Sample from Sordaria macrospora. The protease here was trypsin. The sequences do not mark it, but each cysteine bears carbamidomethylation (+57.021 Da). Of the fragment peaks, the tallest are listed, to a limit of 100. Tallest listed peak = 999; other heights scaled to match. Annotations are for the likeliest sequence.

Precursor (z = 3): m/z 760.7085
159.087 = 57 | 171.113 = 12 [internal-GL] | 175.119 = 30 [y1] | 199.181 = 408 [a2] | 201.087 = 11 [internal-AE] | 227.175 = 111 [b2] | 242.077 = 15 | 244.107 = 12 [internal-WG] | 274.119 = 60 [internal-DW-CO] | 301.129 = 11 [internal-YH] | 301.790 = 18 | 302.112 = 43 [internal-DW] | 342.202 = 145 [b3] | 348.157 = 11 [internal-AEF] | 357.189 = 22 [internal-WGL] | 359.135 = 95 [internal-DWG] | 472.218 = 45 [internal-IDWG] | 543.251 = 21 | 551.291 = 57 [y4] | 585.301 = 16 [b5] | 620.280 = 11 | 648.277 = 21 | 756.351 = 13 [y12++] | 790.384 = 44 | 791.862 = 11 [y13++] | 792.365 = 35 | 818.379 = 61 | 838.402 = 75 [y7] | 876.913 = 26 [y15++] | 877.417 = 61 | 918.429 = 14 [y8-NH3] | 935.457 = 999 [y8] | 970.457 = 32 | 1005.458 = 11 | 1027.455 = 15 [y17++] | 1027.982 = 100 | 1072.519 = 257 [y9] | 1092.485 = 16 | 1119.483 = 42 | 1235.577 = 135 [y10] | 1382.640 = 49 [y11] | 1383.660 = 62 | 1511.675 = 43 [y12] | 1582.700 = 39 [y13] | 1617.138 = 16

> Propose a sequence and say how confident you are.
LIDWGLAEFYHPGTEYNVR (confidence 0.99)

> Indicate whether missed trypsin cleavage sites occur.
None were missed.